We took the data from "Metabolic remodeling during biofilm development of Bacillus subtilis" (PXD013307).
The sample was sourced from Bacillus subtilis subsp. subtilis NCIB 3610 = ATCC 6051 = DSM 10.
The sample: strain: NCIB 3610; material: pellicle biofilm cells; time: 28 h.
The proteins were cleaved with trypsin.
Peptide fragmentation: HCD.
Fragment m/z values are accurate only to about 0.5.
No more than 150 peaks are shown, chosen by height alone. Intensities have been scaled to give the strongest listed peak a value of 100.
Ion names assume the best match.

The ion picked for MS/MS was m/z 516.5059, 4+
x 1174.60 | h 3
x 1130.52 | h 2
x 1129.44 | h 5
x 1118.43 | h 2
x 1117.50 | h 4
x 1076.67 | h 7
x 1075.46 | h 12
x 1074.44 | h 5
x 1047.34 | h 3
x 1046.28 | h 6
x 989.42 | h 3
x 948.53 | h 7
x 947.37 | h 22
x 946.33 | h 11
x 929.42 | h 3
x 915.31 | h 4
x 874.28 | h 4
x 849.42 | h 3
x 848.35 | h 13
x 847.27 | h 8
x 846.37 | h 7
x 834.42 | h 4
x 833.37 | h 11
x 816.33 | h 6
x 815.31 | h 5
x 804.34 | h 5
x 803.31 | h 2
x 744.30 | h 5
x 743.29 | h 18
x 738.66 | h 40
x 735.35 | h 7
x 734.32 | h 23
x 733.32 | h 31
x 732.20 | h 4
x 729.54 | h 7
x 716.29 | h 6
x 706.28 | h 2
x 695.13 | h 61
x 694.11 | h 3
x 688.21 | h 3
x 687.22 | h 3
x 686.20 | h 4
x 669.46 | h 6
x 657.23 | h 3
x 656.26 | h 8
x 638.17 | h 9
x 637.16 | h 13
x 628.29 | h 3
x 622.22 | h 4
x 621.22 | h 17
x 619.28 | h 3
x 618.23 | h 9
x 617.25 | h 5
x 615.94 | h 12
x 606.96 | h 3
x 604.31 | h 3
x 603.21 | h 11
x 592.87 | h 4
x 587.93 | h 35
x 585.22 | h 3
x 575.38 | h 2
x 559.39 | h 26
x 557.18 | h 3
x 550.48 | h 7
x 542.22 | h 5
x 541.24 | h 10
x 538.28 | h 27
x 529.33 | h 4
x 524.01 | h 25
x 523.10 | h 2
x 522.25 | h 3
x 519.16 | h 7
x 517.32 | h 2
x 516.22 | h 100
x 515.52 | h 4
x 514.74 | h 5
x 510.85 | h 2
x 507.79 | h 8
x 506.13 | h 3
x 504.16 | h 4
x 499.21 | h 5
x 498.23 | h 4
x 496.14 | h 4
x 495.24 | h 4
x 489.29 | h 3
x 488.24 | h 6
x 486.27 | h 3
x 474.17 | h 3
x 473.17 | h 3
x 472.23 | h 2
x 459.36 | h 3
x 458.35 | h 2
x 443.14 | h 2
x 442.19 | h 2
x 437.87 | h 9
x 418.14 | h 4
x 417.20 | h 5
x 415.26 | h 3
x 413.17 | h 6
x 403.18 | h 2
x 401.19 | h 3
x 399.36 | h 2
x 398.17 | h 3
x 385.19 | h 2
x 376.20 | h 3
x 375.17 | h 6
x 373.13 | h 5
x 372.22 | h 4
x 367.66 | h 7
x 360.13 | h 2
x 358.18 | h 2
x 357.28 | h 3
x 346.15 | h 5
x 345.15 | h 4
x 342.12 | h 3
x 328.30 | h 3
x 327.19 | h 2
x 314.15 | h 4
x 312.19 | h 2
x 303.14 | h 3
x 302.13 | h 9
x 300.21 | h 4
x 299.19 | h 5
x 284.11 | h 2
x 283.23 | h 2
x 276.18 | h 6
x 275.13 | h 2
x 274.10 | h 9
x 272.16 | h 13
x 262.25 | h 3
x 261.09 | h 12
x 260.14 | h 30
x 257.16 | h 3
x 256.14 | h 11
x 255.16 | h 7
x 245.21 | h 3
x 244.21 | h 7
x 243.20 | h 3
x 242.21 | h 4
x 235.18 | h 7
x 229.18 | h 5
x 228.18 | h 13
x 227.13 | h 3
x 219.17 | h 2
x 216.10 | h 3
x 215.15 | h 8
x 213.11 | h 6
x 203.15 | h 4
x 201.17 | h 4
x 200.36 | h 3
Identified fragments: 276.18 (y2); 413.17 (y3); 541.24 (y4); 656.26 (y5); 743.29 (y6); 874.28 (y7); 989.42 (y8); 1046.28 (y9); 524.01 (y9 2+); 1117.50 (y10); 559.39 (y10 2+); 615.94 (y11 2+); 235.18 (b2); 522.25 (b5); 621.22 (b6); 367.66 (b7 2+); 833.37 (b8); 1074.44 (b11); 538.28 (b11 2+); 504.16 (b5-H2O); 603.21 (b6-H2O); 716.29 (b7-H2O); 437.87 (y7 2+ or y12-H2O 3+); 604.31 (b6-H2O iso1); 622.22 (b6 iso1); 657.23 (y5 iso1); 744.30 (y6 iso1); 834.42 (b8 iso1); 1047.34 (y9 iso1); 1118.43 (y10 iso1)
Assignment: HPEASVIVLAGDMSDQHTR - secure
Modified residues: none
Theoretical neutral mass: 2061.9902 Da
Precursor error: +2.1 ppm
Measured neutral mass: 2061.994 Da
Order not fixed by the main ion series: H1-P2, E3-S5, T18-R19